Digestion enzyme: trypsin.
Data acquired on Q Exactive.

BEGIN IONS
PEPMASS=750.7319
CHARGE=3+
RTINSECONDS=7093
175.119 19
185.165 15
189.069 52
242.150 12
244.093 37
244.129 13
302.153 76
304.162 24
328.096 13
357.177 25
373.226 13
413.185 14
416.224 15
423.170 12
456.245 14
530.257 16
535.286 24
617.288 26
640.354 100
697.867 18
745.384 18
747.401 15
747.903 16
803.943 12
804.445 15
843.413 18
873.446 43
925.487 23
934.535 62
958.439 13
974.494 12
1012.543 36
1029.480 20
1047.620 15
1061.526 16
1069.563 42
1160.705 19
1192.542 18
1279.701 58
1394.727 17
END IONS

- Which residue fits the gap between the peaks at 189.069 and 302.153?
  They sit 113.084 apart, and that matches leucine or isoleucine (L/I) (residue mass 113.084).

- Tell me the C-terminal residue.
  Arginine, written R.

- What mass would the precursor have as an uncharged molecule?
  Mass (neutral) 2249.174 Da, computed as (m/z − 1.00728) × 3.

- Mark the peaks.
  175.12 is y1; 304.16 is y2; 530.26 is y4; 617.29 is y5; 745.38 is y6; 1012.54 is y9; 1069.56 is y10; 535.29 is y10++; 1279.70 is y12; 640.35 is y12++; 1394.73 is y13; 697.87 is y13++; 747.40 is y14++; 803.94 is y15++; 925.49 is y17++; 189.07 is b2; 302.15 is b3; 242.15 is int QL; 244.09 is int DQ; 357.18 is int DQL; 456.25 is int LVDQ; 747.90 is y14++ iso1; 804.45 is y15++ iso1

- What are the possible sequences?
  MGLVDQLVDPLGPGLKSPEER
Probability: 0.99

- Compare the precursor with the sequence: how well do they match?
  The expected m/z is 750.7315, making the error +0.6 ppm.

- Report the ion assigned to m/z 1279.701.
  The m/z 1279.701 peak is y12, meaning the last 12 residues (PLGPGLKSPEER), charge 1+.

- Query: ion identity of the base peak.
  m/z 640.354 represents y12++, namely the last 12 residues (PLGPGLKSPEER), charge 2+.